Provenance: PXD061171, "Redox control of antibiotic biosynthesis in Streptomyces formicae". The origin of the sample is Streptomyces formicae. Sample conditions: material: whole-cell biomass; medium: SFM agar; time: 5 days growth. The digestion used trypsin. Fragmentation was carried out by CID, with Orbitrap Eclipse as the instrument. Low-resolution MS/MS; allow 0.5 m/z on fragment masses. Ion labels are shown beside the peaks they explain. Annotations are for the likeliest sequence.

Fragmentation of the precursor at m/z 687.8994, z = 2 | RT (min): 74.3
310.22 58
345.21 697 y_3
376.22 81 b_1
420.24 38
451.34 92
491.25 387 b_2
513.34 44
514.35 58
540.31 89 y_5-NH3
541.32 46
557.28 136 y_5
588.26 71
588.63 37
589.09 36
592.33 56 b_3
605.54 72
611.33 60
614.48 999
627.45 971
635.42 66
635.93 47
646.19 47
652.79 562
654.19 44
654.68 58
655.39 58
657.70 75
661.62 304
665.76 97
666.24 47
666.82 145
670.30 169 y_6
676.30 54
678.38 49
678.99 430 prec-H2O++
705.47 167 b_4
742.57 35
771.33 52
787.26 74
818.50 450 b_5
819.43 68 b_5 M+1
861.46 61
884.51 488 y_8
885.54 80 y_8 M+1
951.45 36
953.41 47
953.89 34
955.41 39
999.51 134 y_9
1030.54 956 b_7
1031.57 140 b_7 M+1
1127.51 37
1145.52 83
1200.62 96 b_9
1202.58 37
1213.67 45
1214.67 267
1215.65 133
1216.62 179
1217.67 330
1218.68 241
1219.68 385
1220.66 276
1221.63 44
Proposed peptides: {"(tmtpro)-ADTLLPDGLR": "99%"}
Elemental formula: C54[13C]7H104N14[15N]2O19; Cleavages seen: 7 of 9; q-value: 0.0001; Neutral mass: 1373.784 Da; Order not shown by the fragments: P6-D7, G8-L9